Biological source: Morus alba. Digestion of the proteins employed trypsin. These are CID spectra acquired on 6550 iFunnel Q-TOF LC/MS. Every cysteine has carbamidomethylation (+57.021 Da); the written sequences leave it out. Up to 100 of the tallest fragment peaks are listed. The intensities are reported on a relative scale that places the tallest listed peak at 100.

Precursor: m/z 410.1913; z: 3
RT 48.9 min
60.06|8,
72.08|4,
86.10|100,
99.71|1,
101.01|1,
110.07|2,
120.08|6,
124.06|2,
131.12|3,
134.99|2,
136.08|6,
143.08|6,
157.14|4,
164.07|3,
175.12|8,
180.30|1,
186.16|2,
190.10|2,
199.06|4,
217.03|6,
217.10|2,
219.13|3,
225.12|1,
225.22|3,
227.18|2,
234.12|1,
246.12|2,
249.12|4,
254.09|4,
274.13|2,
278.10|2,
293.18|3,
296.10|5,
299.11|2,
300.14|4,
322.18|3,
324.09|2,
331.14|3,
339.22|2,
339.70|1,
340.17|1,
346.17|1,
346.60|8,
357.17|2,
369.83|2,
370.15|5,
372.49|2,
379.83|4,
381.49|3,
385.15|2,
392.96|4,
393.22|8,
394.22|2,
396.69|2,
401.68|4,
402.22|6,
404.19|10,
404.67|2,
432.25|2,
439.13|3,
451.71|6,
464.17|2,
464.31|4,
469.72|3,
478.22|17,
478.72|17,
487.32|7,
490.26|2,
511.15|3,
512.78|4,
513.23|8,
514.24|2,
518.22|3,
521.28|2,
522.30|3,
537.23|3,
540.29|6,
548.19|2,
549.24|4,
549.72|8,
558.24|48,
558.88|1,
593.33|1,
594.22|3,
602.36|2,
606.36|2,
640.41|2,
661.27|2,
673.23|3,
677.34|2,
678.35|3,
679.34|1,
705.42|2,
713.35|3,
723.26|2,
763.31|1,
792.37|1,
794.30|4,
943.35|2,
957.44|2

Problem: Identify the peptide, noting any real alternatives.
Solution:
1) ICYDHFAFR, probability 0.99

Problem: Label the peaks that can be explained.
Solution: {"Imm-L/I": 86.10, "y8^2": 558.24, "y7^2 13C": 478.72, "y7^2": 478.22, "precursor-H2O^3": 404.19, "y3": 393.22, "y1": 175.12, "y8-NH3^2": 549.72, "y4": 540.29, "Imm-Y": 136.08, "Imm-F": 120.08, "y8-H2O^2": 549.24, "internal CYD": 439.13, "y7-NH3^2": 469.72, "y2": 322.18, "y6^2": 396.69, "a2": 246.12, "y5": 677.34, "Imm-H": 110.07, "y8^3": 372.49, "b2": 274.13, "y6": 792.37}